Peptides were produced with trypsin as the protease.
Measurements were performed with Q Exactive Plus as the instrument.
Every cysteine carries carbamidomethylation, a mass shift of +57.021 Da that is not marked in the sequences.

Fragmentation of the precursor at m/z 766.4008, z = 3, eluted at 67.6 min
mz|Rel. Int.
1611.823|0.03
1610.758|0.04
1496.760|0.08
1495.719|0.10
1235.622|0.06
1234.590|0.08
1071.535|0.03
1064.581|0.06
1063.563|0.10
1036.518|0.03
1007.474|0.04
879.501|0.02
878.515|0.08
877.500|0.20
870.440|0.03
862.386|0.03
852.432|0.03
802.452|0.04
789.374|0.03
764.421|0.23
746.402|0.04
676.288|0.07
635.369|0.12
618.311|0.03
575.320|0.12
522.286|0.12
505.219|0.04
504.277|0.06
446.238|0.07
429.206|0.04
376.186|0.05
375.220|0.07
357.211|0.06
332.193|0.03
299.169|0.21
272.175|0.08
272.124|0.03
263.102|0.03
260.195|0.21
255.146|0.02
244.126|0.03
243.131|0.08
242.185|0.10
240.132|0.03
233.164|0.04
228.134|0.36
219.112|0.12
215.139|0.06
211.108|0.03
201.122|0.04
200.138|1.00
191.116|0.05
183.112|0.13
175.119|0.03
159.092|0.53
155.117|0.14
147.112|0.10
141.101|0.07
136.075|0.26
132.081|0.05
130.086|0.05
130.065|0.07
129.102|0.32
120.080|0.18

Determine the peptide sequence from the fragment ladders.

The precursor sits at m/z 766.4008 with charge 3+, so the neutral mass is 2296.181 Da.

y series, reading in from the C-terminus, initial value water plus a proton (19.018):
y1 147.112: +128.094 = K
y2 260.195: +113.083 = L/I
y3 375.220: +115.025 = D
y4 522.286: +147.066 = F
y5 635.369: +113.083 = L/I
y6 764.421: +129.052 = E
y7 877.500: +113.079 = L/I
y8 1063.563: +186.063 = W
y ion 1495.719: +432.156 = residues not identified by this step
y ion 1610.758: +115.039 = D
Gap between the last y ion and the whole peptide (MH+): 686.43 = residues not identified by this step

b series from the N-terminal end, starting value H+ (1.007):
b2 228.134: +227.127 = a gap that fits A + R, or L/I + N, or Q + V (order open)
b3 299.169: +71.035 = A
b4 446.238: +147.069 = F
b ion 802.452: +356.214 = residues not identified by this step
b ion 1071.535: +269.083 = residues not identified by this step
b ion 1234.590: +163.055 = Y

b 446.238 plus y 1610.758 differs from the neutral mass plus two protons by 241.20 = residues not identified by this step

These singly charged ions give only part of the sequence: [227.127]AF[241.20]D[269.083]YWLELFDLK. L is written for L/I.

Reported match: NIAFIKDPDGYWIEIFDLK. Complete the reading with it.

Gap 227.127 -> NI (227.127)
Gap 241.20 -> IK (241.179)
Gap 269.083 -> PDG (269.101)
Total: 2296.178 Da calculated, 2296.181 Da from the precursor.

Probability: 0.99
Peak identities:
- 120.080: immonium F
- 129.102: y1-H2O+
- 130.086: y1-NH3+
- 136.075: immonium Y
- 147.112: y1+
- 159.092: immonium W
- 191.116: internal-AF-CO
- 200.138: a2+
- 211.108: b2-NH3+
- 215.139: internal-IE-CO
- 219.112: internal-AF
- 228.134: b2+
- 242.185: y2-H2O+
- 243.131: internal-IE
- 244.126: internal-KD
- 260.195: y2+
- 263.102: internal-FD
- 299.169: b3+
- 332.193: internal-IAF
- 357.211: y3-H2O+
- 375.220: y3+
- 376.186: internal-IFD
- 429.206: b4-NH3+
- 446.238: b4+
- 504.277: y4-H2O+
- 522.286: y4+
- 635.369: y5+
- 746.402: y6-H2O+
- 764.421: y6+
- 802.452: b7+
- 877.500: y7+
- 1063.563: y8+
- 1071.535: b10+
- 1234.590: b11+
- 1495.719: y12+
- 1610.758: y13+